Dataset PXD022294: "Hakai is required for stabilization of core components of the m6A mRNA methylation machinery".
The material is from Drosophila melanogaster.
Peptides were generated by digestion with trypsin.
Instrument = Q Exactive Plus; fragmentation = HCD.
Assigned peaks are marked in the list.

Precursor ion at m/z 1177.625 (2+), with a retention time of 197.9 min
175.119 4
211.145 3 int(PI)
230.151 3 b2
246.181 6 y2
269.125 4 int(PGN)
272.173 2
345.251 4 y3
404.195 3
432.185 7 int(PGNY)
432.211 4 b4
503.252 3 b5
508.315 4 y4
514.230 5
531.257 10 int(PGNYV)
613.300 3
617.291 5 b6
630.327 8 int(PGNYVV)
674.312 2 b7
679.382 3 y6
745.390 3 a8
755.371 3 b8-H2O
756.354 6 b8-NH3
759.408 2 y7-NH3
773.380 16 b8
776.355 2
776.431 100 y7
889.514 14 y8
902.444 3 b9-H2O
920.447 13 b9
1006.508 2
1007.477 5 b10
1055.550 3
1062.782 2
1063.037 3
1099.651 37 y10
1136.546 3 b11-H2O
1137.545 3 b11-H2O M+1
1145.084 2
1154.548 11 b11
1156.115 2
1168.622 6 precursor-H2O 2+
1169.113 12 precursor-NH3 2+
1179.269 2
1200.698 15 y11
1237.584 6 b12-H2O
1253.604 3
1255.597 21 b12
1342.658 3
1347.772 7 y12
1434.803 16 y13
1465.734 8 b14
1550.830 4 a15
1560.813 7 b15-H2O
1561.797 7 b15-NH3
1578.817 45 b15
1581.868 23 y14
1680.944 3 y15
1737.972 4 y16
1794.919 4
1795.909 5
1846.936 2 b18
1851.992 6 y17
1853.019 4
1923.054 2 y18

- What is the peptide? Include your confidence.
  TKSDANGVFSFTPIIPGNYVVK (firm)

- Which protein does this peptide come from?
  FI04003p (CG1371-RA, B9EQR0), residues 151 to 172; the same sequence is also encoded elsewhere (other genes: 2).

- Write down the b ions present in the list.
  b2, b4, b5, b6, b7, b8, b9, b10, b11, b12, b14, b15 and b18.

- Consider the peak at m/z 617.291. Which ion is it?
  mz=617.291; ion=b6; description=the first 6 residues (TKSDAN), charge 1+

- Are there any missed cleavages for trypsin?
  1: after K2.